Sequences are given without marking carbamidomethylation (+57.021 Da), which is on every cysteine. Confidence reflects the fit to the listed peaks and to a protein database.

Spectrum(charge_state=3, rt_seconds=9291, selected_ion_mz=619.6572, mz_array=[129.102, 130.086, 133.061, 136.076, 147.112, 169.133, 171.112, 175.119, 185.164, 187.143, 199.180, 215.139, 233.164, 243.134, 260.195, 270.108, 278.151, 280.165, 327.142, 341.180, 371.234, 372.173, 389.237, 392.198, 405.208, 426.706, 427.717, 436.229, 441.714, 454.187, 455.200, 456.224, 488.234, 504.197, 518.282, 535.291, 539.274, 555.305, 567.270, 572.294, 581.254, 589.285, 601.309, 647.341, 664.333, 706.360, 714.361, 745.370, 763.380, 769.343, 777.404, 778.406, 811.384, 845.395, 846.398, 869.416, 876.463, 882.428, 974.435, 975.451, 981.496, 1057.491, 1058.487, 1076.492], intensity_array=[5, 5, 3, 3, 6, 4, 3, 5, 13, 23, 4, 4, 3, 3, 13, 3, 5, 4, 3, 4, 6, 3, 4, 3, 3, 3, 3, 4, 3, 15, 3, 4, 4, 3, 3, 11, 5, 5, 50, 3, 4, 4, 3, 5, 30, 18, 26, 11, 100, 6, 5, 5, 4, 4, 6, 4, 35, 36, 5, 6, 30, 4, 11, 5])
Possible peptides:
1) MNAHLPFAVIGSTEELK, probability 0.99
Modified residues: none; Elemental formula: C83H133N21O25S; Source protein: Septin-6 (SEPTIN6, Q14141); Protein positions: 229-245; Taxon: Homo sapiens
Assigned peaks:
763.38 → y7
567.27 → b5
882.43 → b8
876.46 → y8
981.50 → b9
706.36 → y6
454.19 → b4
260.20 → y2
745.37 → y7-H2O
371.23 → y3-H2O
147.11 → y1
130.09 → y1-NH3
129.10 → y1-H2O
539.27 → b10-NH3^2
389.24 → y3
811.38 → b7
215.14 → int(EL-CO)
436.23 → int(NAHL)
441.71 → b8^2
372.17 → int(EEL)
518.28 → y4
171.11 → int(AV)
243.13 → int(EL)
601.31 → y5-H2O

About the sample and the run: Sampled organism(s): Homo sapiens. Conditions of this sample: strain: K562; treatment: none (nuclear proteome); extract: nuclear extract, FASP digest; method: label-free, SAX fractionation; fraction: SAX pH 6. The peptide ions were fragmented by HCD.